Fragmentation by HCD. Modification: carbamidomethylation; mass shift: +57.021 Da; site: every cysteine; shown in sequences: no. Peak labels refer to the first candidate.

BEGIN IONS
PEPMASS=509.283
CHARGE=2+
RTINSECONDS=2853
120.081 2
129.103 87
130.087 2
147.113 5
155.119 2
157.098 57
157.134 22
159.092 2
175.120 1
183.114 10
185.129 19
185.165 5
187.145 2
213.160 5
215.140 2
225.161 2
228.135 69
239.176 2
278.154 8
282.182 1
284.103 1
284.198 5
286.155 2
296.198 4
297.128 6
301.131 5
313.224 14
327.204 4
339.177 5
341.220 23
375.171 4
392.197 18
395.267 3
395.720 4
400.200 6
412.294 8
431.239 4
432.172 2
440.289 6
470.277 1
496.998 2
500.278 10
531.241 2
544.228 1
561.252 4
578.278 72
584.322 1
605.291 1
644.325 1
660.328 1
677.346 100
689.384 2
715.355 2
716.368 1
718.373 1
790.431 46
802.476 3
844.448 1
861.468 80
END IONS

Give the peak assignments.
y1 +K 147.113
y2 +M 278.154
y3 +N 392.197
y4 +W 578.278
y5 +V 677.346
y5^2+ 339.177
y6 +L 790.431
y6^2+ 395.720
y7 +A 861.468
y7^2+ 431.239
b2 +GV 157.098
b3 +A 228.135
b4 +L 341.220
b5 +V 440.289
y1-17 130.087
y3-17 375.171
y4-17 561.252
y7-17 844.448
a2 129.103
a4 313.224
a5 412.294
parent-18^2+ 500.278
int AL-28 157.134
int AL 185.129
int LV-28 185.165
int LV 213.160
int VAL 284.198
int VW 286.155
int WN 301.131
int VWN 400.200
int WNM 432.172
int ALVW 470.277
int VWNM 531.241
imm(W) 159.092

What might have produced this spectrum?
{"GVALVWNMK": "secure, 99%"}

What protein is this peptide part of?
Cytoplasmic dynein 1 intermediate chain 2 (DYNC1I2, Q13409), residues 311 to 319; it is shared, with other genes numbering 1.

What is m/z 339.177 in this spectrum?
The identity of the m/z 339.177 peak is y5^2+: the last 5 residues (VWNMK), charge 2+.

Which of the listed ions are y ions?
y1, y2, y3, y4, y5, y6 and y7.

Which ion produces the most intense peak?
The peak at m/z 677.346 belongs to y5, i.e. the last 5 residues (VWNMK), charge 1+.